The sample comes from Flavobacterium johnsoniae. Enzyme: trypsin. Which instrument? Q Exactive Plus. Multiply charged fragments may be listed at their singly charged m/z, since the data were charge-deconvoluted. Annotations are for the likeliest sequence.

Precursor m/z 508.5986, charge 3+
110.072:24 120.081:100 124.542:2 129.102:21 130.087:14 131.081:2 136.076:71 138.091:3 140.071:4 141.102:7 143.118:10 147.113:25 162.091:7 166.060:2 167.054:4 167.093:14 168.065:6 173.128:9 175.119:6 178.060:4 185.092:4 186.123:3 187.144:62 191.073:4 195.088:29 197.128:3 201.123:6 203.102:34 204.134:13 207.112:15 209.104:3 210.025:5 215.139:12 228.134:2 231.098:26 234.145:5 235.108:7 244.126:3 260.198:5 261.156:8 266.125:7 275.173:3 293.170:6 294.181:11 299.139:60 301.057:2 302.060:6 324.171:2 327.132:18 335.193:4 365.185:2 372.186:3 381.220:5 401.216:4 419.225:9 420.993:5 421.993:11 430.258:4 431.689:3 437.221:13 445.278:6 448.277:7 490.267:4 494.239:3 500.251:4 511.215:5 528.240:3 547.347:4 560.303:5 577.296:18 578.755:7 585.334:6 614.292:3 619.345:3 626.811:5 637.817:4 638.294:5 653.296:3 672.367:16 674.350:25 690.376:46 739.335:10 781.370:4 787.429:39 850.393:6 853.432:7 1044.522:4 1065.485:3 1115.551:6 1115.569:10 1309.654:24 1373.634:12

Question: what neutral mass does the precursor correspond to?
That works out to 1522.774 Da: (m/z − 1.00728) × 3.

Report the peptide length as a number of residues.
Peptide length = 15 residues.

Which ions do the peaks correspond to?
y1 147.113, y2 234.145, y3 335.193, y4 448.277, y5 585.334, y5^2 293.170, y6 672.367, y10 1044.522, y11 1115.569, y12^2 626.811, y13 1309.654, y13^3 437.221, b2 215.139, b8 739.335, y1-H2O 129.102, y1-NH3 130.087, b2-H2O 197.128, a2 187.144, int GHA 266.125, H immonium 110.072

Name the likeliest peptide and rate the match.
TIGHAGSDISHLTSK
Certainty: 0.99